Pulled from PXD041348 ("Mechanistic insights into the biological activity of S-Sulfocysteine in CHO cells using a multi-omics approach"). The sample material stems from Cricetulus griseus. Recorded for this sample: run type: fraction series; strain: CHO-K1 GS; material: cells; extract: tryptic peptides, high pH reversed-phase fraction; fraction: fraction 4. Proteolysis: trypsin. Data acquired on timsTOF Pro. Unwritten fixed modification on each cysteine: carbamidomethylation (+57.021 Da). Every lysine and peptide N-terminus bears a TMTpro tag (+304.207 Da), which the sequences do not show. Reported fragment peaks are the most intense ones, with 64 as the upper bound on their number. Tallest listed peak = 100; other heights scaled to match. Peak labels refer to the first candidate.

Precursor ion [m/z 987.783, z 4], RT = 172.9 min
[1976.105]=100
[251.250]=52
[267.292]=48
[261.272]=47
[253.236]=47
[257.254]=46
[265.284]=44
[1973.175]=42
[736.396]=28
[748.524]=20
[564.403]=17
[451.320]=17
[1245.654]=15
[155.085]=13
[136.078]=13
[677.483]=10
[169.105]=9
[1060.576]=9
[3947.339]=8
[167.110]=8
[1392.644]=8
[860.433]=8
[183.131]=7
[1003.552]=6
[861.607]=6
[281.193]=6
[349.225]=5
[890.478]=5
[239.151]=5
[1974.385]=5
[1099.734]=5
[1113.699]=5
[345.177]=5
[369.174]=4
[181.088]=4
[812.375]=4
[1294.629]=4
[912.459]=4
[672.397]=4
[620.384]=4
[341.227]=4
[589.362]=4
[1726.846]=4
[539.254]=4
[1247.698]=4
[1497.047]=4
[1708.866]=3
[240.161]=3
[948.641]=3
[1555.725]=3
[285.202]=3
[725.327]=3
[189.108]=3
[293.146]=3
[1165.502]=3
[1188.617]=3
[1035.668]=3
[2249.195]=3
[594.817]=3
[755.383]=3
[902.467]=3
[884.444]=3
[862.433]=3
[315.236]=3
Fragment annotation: y1 +K (451.32); y2 +L (564.40); y3 +L (677.48); y4 +A (748.52); y5 +L (861.61); y6 +S (948.64); y7 +S (1035.67); b4 (589.36); b5 +M[Oxidation] (736.40); b7 +PG (890.48); b8 +L (1003.55); b9 +G (1060.58); b11 +QG (1245.65); b5-CH4SO (672.40); b16-H2O (1708.87); imm(Y) (136.08)
Possible sequences:
1. LGGGM[Oxidation]PGLGQGPPTDAPAVDTAEQVYISSLALLK	fairly high, 90%
Modified residues: oxidation on M5; Molecular formula: C163[13C]14H289N39[15N]4O55S; Calculated mass: 3947.1211 Da; Backbone bonds with an ion: 13 of 33; From protein: 26S proteasome non-ATPase regulatory subunit 14 (Psmd14, G3I179); Residues: 7-40; Protein's organism: Cricetulus griseus